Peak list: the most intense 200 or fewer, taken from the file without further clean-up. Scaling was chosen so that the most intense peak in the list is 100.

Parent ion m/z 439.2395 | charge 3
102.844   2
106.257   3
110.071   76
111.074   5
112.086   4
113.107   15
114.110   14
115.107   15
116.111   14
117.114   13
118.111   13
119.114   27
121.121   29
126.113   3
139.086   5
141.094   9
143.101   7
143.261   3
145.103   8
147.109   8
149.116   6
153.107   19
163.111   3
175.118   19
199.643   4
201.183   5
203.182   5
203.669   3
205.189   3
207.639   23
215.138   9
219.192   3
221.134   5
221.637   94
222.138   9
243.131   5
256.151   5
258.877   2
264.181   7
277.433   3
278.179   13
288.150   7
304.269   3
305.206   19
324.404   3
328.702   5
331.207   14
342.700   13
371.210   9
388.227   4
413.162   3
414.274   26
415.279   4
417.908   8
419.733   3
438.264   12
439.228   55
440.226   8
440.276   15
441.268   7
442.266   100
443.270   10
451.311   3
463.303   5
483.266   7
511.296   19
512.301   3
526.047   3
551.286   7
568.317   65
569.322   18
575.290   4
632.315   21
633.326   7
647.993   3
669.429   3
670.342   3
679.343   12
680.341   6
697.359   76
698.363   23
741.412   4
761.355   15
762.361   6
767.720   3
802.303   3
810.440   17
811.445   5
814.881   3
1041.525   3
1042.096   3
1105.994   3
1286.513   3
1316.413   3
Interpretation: [iTRAQ8plex]-HIEGPM[Oxidation]GVR
Conf.: high, 99%
Formula: C49[13C]7H94N17[15N]O16S | Calculated monoisotopic mass: 1314.7021 Da | Intensity explained: 71% | Bond coverage: 7 of 8 | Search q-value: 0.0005 | Source protein: NAD-dependent epimerase/dehydratase domain-containing protein (PTTT1_LOCUS29762, A0A8J9TFB8) | Protein positions: 282-290 | Protein's organism: Phaeodactylum tricornutum | Observed mass: 1314.697 Da
Matched peaks: b1 = 442.266; b1 2+ = 221.637; Imm-H = 110.071; y7-CH4SO = 697.359; y6-CH4SO = 568.317; reporter = 121.121; reporter = 119.114; a1 = 414.274; y7-CH4SO M+1 = 698.363; y6 = 632.315; y5-CH4SO = 511.296; y1 = 175.118; y6-CH4SO M+1 = 569.322; y8-CH4SO = 810.440; reporter = 113.107; reporter = 115.107; y7 = 761.355; reporter = 114.110; reporter = 116.111; y3 = 331.207; b2 2+ = 278.179; b3 2+ = 342.700; reporter = 117.114; reporter = 118.111; b1 M+1 = 443.270; int(IE-CO) = 215.138; b4 2+ = 371.210; b1 2+ M+1 = 222.138; p-CH4SO 3+ = 417.908; y5 2+ = 288.150; y7 M+1 = 762.361; y8-CH4SO M+1 = 811.445; Imm-H M+1 = 111.074; y5-CH4SO 2+ = 256.151; int(IE) = 243.131; y5 = 575.290; a1 M+1 = 415.279; b4 = 741.412; Imm-R-NH3 = 112.086; b5 2+ = 419.733; y5-CH4SO M+1 = 512.301

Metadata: Species of origin: Phaeodactylum tricornutum. Conditions of this sample: material: cells. Peptides were generated by digestion with trypsin. The mass spectrometer was LTQ Orbitrap Velos.